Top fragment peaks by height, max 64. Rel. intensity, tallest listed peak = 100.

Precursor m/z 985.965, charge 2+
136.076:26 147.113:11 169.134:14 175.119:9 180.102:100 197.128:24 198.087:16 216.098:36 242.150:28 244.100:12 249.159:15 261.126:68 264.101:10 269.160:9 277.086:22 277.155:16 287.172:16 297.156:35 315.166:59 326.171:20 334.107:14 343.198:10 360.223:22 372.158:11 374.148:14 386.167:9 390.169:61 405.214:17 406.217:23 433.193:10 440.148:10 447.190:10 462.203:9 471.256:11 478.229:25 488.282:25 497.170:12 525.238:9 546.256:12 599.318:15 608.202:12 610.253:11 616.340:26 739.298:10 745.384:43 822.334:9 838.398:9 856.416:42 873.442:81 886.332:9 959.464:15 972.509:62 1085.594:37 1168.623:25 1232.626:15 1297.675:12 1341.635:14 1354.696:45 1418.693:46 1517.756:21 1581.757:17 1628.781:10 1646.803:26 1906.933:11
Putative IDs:
- LM[Oxidation]EYGEM[Oxidation]LVQEQQNVK - almost certain
Modifications: oxidation on M2 and oxidation on M7
Calculated monoisotopic mass: 1969.9125 Da
Cleavages seen: 13 of 15
Stretches of unproven order: L1-M2, N14-V15
Peaks accounted for:
Y immonium 136.076
y1 147.113
b2-CH4SO 197.128
b2 261.126
int. M[Oxidation]E 277.086
b3-CH4SO 326.171
int. GEM[Oxidation] 334.107
y3-NH3 343.198
y3 360.223
b3-H2O 372.158
int. QEQ 386.167
b3 390.169
int. M[Oxidation]EY 440.148
int. GEM[Oxidation]L 447.190
y4-NH3 471.256
y4 488.282
int. M[Oxidation]EYG 497.170
b5-CH4SO 546.256
y5-NH3 599.318
b5 610.253
y5 616.340
b6 739.298
y6 745.384
b7-CH4SO 822.334
y7-NH3 856.416
y7 873.442
b7 886.332
y8 972.509
y9 1085.594
y10-CH4SO 1168.623
y10 1232.626
y11-CH4SO 1297.675
y12-CH4SO 1354.696
y12 1418.693
y13-CH4SO 1517.756
y13 1581.757
y14-CH4SO 1646.803

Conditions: Sample conditions: organism: Physcomitrella patens. Proteolysis: trypsin. The data come from Q Exactive.